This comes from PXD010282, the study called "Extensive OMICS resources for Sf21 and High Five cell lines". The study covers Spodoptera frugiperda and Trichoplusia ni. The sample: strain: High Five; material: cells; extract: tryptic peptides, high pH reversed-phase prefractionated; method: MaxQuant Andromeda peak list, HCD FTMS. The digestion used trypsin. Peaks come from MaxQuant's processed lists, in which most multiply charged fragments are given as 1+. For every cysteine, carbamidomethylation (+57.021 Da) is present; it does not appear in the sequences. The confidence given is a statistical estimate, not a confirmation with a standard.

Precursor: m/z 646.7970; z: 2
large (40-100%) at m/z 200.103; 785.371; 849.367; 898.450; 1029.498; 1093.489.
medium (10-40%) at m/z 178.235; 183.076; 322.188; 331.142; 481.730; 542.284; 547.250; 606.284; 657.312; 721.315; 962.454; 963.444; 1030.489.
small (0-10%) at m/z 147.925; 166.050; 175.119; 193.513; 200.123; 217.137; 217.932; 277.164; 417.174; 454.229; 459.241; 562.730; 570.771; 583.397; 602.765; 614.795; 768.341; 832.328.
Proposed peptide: AQMLQDM[Oxidation]HFR (prob. 99%)
Molecular formula: C54H85N17O16S2 | Precursor error: -0.6 ppm | Cleavages seen: 8 of 9 | Species: Trichoplusia ni | Neutral mass: 1291.579 Da
Peak annotations: 175.119: y(1), 183.076: b(2)-NH3, 200.103: b(2), 322.188: y(2), 331.142: b(3), 459.241: y(3), 481.730: y(7)(2+), 542.284: y(4)-CH4SO, 547.250: y(8)(2+), 602.765: y(9)-NH3(2+), 606.284: y(4), 614.795: prec-CH4SO(2+), 657.312: y(5)-CH4SO, 721.315: y(5), 785.371: y(6)-CH4SO, 849.367: y(6), 898.450: y(7)-CH4SO, 962.454: y(7), 1029.498: y(8)-CH4SO, 1093.489: y(8)